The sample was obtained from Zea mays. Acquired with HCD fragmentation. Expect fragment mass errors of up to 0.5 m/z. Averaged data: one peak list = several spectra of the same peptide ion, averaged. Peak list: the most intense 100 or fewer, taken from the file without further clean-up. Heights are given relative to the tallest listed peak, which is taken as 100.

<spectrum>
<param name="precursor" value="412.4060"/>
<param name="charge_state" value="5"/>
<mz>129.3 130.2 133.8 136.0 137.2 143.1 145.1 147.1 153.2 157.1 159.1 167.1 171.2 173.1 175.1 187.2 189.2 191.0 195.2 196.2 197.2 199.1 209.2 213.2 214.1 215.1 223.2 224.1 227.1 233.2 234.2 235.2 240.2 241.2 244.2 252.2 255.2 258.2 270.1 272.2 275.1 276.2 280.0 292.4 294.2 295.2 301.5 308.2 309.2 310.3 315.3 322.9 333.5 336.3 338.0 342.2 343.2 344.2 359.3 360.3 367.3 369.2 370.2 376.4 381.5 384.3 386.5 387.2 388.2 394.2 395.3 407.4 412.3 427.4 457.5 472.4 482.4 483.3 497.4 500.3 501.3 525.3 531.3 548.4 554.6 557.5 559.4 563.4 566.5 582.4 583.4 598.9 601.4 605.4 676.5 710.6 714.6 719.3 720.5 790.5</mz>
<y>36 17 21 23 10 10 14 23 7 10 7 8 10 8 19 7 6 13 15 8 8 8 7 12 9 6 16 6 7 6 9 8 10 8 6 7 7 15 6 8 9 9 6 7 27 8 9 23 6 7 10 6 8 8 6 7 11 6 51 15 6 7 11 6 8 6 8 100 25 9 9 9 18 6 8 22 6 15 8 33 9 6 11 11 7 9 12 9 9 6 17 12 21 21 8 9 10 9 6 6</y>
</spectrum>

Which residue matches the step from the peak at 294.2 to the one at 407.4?
For a gap of 113.2, the match is leucine or isoleucine (L/I), with residue mass 113.1.

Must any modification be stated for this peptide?
Yes. Reportable: carbamidomethylation on C6 and carbamidomethylation on C9.

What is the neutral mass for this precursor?
With 1.00728 as the proton mass, (m/z − 1.00728) × 5 = 2056.994 Da.

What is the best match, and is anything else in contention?
- RTEITC[+57.0215]TAC[+57.0215]GGHLGHIFK, secure

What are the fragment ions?
147.1	y1
240.2	b2-H2O
258.2	b2
276.2	y2-H2O
294.2	y2
359.3	a3
369.2	b3-H2O
370.2	b3-NH3
387.2	b3
388.2	b3 13C
407.4	y3
482.4	b4-H2O
483.3	y9++ or b4-NH3
500.3	b4
501.3	b4 13C
563.4	y10++
583.4	b5-H2O or y5-H2O
598.9	y11++
601.4	y5 or b5
714.6	y6

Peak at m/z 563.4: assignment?
m/z 563.4 is assigned as y10++, that is, the last 10 residues (CGGHLGHIFK), charge 2+.